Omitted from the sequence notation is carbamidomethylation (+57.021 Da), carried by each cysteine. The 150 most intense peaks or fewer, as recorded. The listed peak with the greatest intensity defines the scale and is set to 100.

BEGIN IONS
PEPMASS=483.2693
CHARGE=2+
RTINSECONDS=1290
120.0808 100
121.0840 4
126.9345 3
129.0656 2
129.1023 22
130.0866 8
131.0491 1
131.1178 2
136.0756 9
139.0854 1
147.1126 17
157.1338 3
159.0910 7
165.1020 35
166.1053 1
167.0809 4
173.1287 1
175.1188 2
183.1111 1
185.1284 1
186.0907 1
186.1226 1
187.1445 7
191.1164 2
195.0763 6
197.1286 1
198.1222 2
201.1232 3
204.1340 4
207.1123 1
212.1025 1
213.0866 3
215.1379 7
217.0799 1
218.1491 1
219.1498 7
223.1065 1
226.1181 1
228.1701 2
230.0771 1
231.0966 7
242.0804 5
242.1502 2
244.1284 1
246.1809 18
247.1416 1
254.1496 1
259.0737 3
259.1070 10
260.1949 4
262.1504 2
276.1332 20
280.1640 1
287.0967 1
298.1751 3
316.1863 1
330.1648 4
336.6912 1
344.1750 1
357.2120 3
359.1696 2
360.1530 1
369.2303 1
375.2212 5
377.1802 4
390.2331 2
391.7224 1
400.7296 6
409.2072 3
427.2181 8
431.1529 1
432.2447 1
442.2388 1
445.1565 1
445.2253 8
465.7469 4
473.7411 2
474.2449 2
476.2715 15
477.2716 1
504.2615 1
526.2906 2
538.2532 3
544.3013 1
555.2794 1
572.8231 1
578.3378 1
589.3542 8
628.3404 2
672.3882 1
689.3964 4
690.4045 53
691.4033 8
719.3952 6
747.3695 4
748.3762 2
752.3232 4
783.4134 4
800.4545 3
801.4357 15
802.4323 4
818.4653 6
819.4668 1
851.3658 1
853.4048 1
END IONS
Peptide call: FQTITEVK, probability 0.99
Mods: none
Elemental formula: C44H72N10O14
Calculated monoisotopic mass: 964.5229 Da
Mass error: +1.1 ppm
Share of listed intensity explained: 66%
Backbone bonds with an ion: 7 of 7
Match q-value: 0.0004
Residues whose order the peaks leave open: none
Identified fragments: 120.08 [Imm-F], 121.08 [Imm-F iso1], 129.10 [y1-18], 130.09 [y1-17], 147.11 [y1], 187.14 [internal TI-28], 197.13 [internal TI-18], 213.09 [internal TE-18], 215.14 [internal TI], 228.17 [y2-18], 231.10 [internal TE], 246.18 [y2], 259.11 [b2-17], 276.13 [b2], 298.18 [internal TIT-18], 316.19 [internal TIT], 330.16 [internal TEV], 357.21 [y3-18], 359.17 [b3-18], 360.15 [b3-17], 375.22 [y3], 377.18 [b3], 400.73 [y7-18^2], 445.23 [internal TITE], 476.27 [y4], 477.27 [y4 iso1], 589.35 [y5], 672.39 [y6-18], 690.40 [y6], 691.40 [y6 iso1], 800.45 [y7-18], 801.44 [y7-17], 802.43 [y7-17 iso1], 818.47 [y7], 819.47 [y7 iso1]

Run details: The digesting enzyme was trypsin. Spectra were acquired by HCD fragmentation.